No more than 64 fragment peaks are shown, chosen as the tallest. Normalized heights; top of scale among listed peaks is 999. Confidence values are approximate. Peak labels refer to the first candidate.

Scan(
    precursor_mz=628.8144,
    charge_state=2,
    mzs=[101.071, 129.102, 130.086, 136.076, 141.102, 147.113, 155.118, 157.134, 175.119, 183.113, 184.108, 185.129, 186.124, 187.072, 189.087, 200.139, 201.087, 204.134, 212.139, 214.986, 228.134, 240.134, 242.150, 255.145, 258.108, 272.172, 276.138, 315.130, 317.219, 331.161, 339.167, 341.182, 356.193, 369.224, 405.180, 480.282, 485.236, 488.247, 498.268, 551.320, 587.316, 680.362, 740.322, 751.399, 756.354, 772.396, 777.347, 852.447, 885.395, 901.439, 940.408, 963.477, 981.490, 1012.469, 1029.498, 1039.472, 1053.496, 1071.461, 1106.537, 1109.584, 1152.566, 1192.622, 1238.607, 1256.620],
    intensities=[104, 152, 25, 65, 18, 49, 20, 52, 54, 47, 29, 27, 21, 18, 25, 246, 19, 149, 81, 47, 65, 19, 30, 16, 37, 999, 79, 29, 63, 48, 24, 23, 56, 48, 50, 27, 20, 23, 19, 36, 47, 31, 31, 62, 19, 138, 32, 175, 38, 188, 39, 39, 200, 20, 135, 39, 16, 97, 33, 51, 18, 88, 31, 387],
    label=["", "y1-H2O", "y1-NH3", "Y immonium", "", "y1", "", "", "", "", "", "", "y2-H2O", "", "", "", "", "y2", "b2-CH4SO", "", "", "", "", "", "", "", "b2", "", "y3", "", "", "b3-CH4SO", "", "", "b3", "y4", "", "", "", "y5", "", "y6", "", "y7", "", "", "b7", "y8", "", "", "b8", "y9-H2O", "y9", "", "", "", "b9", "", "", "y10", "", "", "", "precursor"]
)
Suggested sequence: M[Oxidation]KETAEAYLGK
Certainty: 99%
Modified residues: oxidation on M1; Chemical formula: C54H89N13O19S; Calculated monoisotopic mass: 1255.6118 Da; Share of listed intensity explained: 38%; Bonds covered: 10 of 10; Protein match: Endoplasmic reticulum chaperone BiP (HSPA5, P11021); Protein positions: 153-163; Protein's organism: Homo sapiens

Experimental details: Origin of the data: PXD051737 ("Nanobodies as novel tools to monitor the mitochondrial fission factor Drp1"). The sample comes from Homo sapiens. Recorded for this sample: strain: HEK293; material: cell lysate pull-down (bound fraction); extract: nanotrap immunoprecipitation. Enzyme: trypsin. Data acquired on Q Exactive HF. Processing: isotope clusters collapsed and converted to charge 1; other peaks left as measured.